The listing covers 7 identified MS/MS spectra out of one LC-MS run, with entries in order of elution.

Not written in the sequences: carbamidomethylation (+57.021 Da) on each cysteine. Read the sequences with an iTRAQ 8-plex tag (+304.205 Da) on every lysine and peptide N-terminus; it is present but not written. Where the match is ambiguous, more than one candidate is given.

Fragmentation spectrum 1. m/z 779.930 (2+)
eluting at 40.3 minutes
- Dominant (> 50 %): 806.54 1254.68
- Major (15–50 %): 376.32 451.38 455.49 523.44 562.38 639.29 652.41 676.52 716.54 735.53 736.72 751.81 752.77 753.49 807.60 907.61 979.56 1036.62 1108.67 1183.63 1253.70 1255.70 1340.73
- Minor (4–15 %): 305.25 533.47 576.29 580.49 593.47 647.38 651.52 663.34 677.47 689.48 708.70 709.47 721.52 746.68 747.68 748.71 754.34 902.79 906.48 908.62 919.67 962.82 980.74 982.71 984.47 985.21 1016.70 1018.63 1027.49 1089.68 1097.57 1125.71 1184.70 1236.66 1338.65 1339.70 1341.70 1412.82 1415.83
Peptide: AFETPEEK [high, 99%]
Matched peaks: 451.38 = y1 | 580.49 = y2 | 709.47 = y3 | 806.54 = y4 | 907.61 = y5 | 1036.62 = y6 | 1183.63 = y7 | 376.32 = b1 | 523.44 = b2 | 652.41 = b3 | 753.49 = b4 | 979.56 = b6 | 1108.67 = b7 | 562.38 = y2-H2O | 1018.63 = y6-H2O | 735.53 = b4-H2O | 754.34 = b4 M+1 | 807.60 = y4 M+1 | 908.62 = y5 M+1 | 980.74 = b6 M+1 | 1184.70 = y7 M+1

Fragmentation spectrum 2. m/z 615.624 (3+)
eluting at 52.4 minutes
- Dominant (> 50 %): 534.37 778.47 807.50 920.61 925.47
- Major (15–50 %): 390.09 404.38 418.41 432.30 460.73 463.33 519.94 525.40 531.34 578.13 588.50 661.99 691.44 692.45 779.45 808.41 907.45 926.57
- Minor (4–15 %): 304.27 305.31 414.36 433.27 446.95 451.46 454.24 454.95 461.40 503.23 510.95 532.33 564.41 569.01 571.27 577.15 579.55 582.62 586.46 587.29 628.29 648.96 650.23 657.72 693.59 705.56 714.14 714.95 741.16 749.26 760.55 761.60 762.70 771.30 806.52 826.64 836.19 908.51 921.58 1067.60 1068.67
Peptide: LCNDLM(+15.99)SCVQER [high, 99%]
Matched peaks: 304.27 = y2 | 432.30 = y3 | 531.34 = y4 | 691.44 = y5 | 778.47 = y6 | 390.09 = y6^2 | 925.47 = y7 | 463.33 = y7^2 | 519.94 = y8^2 | 418.41 = b1 | 807.50 = b4 | 920.61 = b5 | 1067.60 = b6 | 534.37 = b6^2 | 578.13 = b7^2 | 771.30 = b10^2 | 836.19 = b11^2 | 414.36 = y3-H2O | 907.45 = y7-H2O | 454.24 = y7-H2O^2 | 510.95 = y8-H2O^2 | 525.40 = b6-H2O^2 | 648.96 = b8-H2O^2 | 569.01 = b7-H2O^2 or y9-NH3^2 | 433.27 = y3 M+1 | 532.33 = y4 M+1 | 779.45 = y6 M+1 | 808.41 = b4 M+1 | 908.51 = y7-H2O M+1 | 921.58 = b5 M+1 | 926.57 = y7 M+1 | 1068.67 = b6 M+1

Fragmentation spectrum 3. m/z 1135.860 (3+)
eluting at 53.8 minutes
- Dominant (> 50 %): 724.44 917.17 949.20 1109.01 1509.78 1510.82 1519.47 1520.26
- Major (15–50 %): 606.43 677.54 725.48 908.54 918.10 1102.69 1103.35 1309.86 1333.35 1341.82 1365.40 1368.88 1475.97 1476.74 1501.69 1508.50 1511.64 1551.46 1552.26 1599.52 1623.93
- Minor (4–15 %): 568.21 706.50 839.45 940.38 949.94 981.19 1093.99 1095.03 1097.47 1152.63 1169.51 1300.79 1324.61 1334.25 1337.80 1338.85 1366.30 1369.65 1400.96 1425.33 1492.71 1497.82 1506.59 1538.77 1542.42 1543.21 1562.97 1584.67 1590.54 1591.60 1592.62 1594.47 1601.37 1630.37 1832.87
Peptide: STLAGTFGGLQGDNAHEM(+15.99)ENSEDTYERR [fairly high, 90%]
Matched peaks: 724.44 = y5 | 839.45 = y6 | 1169.51 = y9 | 949.20 = y15^2 | 1365.40 = y24^2 | 1400.96 = y25^2 | 606.43 = b3 | 677.54 = b4 | 1337.80 = b11 | 1509.78 = b13 | 1623.93 = b14 | 981.19 = b17^2 | 1341.82 = b23^2 | 1152.63 = y9-NH3 | 1492.71 = b13-NH3 | 706.50 = y5-H2O or a5 | 725.48 = y5 M+1 | 1338.85 = b11 M+1 | 1510.82 = b13 M+1

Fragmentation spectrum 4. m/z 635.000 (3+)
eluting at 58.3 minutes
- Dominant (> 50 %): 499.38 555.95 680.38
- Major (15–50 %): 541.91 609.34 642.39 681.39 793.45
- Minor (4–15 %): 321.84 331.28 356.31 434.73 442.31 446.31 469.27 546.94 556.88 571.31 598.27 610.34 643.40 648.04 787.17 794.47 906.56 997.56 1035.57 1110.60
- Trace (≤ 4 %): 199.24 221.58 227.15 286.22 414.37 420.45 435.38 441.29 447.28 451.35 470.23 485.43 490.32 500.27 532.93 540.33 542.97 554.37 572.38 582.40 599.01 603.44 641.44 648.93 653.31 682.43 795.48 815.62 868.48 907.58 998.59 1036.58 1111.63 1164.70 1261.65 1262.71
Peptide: HEAPEELLAYDGVR [high, 99%]
Matched peaks: 331.28 = y3 | 446.31 = y4 | 609.34 = y5 | 680.38 = y6 | 793.45 = y7 | 906.56 = y8 | 1035.57 = y9 | 1261.65 = y11 | 442.31 = b1 | 571.31 = b2 | 642.39 = b3 | 321.84 = b3^2 | 868.48 = b5 | 434.73 = b5^2 | 997.56 = b6 | 499.38 = b6^2 | 1110.60 = b7 | 555.95 = b7^2 | 648.04 = b9^2 | 787.17 = b11^2 | 815.62 = b12^2 | 546.94 = b7-H2O^2 | 447.28 = y4 M+1 | 572.38 = b2 M+1 | 610.34 = y5 M+1 | 643.40 = b3 M+1 | 681.39 = y6 M+1 | 794.47 = y7 M+1 | 907.58 = y8 M+1 | 998.59 = b6 M+1 | 1036.58 = y9 M+1 | 1111.63 = b7 M+1 | 1262.71 = y11 M+1

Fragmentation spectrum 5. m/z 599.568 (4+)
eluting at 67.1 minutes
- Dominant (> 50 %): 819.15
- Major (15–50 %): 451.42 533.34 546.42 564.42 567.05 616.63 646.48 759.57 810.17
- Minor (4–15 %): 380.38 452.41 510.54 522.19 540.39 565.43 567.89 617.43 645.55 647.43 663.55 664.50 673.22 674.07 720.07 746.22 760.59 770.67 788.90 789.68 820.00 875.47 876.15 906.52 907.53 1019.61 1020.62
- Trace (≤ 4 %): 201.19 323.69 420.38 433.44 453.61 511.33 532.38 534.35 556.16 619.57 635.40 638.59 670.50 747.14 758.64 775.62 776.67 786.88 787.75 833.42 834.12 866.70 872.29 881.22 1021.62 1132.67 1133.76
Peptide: DIILPTYDVTHSTLEAM(+15.99)R [high, 98%]
Matched peaks: 522.19 = y4 | 635.40 = y5 | 720.07 = y12^2 | 770.67 = y13^2 | 819.15 = y14^2 | 546.42 = y14^3 | 875.47 = y15^2 | 420.38 = b1 | 533.34 = b2 | 646.48 = b3 | 759.57 = b4 | 380.38 = b4^2 | 881.22 = b13^2 | 810.17 = y14-H2O^2 | 534.35 = b2 M+1 | 647.43 = b3 M+1 | 760.59 = b4 M+1

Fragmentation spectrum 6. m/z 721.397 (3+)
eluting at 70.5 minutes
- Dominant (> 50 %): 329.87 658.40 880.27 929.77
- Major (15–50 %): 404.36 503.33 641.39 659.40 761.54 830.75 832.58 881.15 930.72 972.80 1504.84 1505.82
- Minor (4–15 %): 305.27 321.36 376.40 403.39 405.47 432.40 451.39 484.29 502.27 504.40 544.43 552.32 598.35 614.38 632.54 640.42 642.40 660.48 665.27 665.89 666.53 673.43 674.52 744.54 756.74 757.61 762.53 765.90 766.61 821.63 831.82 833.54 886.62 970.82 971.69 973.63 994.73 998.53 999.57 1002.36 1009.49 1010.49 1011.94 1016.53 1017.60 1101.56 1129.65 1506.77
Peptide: VVEEAPSIFLDPETRR [high, 99%]
Matched peaks: 432.40 = y3 | 658.40 = y5 | 329.87 = y5^2 | 886.62 = y7 | 665.89 = y11^2 | 765.90 = y13^2 | 830.75 = y14^2 | 880.27 = y15^2 | 404.36 = b1 | 503.33 = b2 | 632.54 = b3 | 761.54 = b4 | 832.58 = b5 | 929.77 = b6 | 1016.53 = b7 | 1129.65 = b8 | 1504.84 = b11 | 994.73 = b15^2 | 544.43 = y4-NH3 | 640.42 = y5-H2O | 641.39 = y5-NH3 | 821.63 = y14-H2O^2 | 614.38 = b3-H2O | 998.53 = b7-H2O | 376.40 = a1 | 405.47 = b1 M+1 | 504.40 = b2 M+1 | 642.40 = y5-NH3 M+1 | 659.40 = y5 M+1 | 762.53 = b4 M+1 | 833.54 = b5 M+1 | 930.72 = b6 M+1 | 999.57 = b7-H2O M+1 | 1017.60 = b7 M+1 | 1505.82 = b11 M+1

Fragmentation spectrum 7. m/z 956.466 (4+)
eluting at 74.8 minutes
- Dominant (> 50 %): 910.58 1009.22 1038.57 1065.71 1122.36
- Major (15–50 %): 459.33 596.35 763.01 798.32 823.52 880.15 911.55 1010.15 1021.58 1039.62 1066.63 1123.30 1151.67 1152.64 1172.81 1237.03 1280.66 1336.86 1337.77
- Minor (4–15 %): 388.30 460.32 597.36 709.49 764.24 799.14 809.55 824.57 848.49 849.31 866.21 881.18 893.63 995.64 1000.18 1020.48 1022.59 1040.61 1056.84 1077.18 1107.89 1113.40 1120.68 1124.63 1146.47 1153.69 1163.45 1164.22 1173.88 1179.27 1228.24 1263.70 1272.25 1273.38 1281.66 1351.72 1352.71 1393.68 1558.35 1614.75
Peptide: NSCISEEERDAYEELLTQAEIQSNIHAVNR [high, 99%]
Matched peaks: 388.30 = y3 | 459.33 = y4 | 596.35 = y5 | 709.49 = y6 | 823.52 = y7 | 910.58 = y8 | 1038.57 = y9 | 1151.67 = y10 | 1280.66 = y11 | 1351.72 = y12 | 995.64 = b6 | 1124.63 = b7 | 763.01 = b10^2 | 798.32 = b11^2 | 880.15 = b12^2 | 1009.22 = b14^2 | 1065.71 = b15^2 | 1172.81 = b17^2 | 1237.03 = b18^2 | 1272.25 = b19^2 | 1336.86 = b20^2 | 1614.75 = b25^2 | 1179.27 = b28^3 | 893.63 = y8-NH3 | 1020.48 = y9-H2O | 1021.58 = y9-NH3 | 848.49 = b5-H2O | 1122.36 = b16^2 or b26^3 | 460.32 = y4 M+1 | 597.36 = y5 M+1 | 824.57 = y7 M+1 | 911.55 = y8 M+1 | 1022.59 = y9-NH3 M+1 | 1039.62 = y9 M+1 | 1152.64 = y10 M+1 | 1281.66 = y11 M+1 | 1352.71 = y12 M+1

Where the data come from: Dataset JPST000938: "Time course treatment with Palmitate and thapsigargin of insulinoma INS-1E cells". Organism: Rattus rattus. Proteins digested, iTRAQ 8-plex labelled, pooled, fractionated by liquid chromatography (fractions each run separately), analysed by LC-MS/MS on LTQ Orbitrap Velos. Experimental condition: material: INS-1E insulinoma cells; strain: INS-1E. Proteins were cut into peptides with trypsin. Instrument: LTQ Orbitrap Velos, CID. Low-resolution MS/MS; allow 0.5 m/z on fragment masses.